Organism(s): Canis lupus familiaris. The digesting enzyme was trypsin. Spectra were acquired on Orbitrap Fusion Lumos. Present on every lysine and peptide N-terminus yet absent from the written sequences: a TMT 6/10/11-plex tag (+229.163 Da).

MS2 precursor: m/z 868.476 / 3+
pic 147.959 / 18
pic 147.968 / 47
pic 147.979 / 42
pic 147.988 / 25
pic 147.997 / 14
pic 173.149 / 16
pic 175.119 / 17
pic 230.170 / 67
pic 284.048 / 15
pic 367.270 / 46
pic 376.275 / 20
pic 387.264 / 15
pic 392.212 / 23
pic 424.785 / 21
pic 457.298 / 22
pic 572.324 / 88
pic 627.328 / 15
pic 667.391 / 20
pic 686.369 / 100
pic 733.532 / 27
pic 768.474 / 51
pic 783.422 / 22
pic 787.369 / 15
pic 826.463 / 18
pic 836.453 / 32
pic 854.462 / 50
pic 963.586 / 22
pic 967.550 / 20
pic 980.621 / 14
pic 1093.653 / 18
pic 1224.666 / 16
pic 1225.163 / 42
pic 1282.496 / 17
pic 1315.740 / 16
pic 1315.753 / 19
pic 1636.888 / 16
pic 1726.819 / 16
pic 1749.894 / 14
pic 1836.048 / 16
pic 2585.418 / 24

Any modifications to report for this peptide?
The answer is no.

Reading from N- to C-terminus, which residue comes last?
K (lysine).

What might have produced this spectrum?
GGIDNPAITSDQELDDKK [firm]

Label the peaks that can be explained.
m/z 230.170: whole tag
m/z 367.270: y2++
m/z 376.275: y1
m/z 424.785: y3++
m/z 457.298: b3
m/z 572.324: b4
m/z 667.391: y7++
m/z 686.369: b5
m/z 733.532: y2
m/z 783.422: b6
m/z 826.463: a7
m/z 836.453: b7-H2O
m/z 854.462: b7
m/z 963.586: y4
m/z 967.550: b8
m/z 1315.753: y7-H2O
m/z 1636.888: y10

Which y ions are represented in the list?
y1, y2, y3, y4, y7 and y10.

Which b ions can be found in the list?
b3, b4, b5, b6, b7 and b8.

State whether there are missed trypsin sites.
Yes; the enzyme missed 1, after K17.